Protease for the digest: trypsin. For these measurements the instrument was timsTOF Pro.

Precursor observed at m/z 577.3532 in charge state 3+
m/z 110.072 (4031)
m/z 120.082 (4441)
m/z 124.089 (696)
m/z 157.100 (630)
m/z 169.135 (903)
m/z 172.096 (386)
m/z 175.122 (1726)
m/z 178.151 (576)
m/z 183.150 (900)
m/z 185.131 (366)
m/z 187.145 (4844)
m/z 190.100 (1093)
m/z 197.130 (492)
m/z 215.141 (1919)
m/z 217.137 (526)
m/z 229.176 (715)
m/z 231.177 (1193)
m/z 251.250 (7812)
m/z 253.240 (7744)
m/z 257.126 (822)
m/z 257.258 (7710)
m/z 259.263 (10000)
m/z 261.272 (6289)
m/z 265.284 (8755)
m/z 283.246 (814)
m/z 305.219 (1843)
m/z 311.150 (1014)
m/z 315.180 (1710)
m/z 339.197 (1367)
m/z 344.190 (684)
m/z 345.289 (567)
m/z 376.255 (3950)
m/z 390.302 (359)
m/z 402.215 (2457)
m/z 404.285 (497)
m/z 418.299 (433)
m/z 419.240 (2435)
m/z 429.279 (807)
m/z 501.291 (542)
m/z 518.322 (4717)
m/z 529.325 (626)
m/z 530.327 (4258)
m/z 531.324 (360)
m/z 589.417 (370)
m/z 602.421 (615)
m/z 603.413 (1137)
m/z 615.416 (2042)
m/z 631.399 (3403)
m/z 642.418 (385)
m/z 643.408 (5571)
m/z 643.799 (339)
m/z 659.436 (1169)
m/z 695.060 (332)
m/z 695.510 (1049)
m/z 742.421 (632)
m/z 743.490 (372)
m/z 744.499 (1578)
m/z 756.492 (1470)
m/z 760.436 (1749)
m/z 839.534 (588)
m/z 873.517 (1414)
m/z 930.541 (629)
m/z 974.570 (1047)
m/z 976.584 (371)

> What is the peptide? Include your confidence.
[TMTpro]-APGLITLEIVPFR (prob. 0.99)

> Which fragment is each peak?
immonium F 120.082
y1 175.122
b1 376.255
y3-NH3 402.215
y3 419.240
y4-NH3 501.291
b3 530.327
a4 615.416
y5 631.399
b4 643.408
y6-H2O 742.421
b5 756.492
y6 760.436
b6-H2O 839.534
y7 873.517
y8 974.570

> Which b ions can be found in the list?
b1, b3, b4 and b5.

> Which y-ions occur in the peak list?
y1, y3, y5, y6, y7 and y8.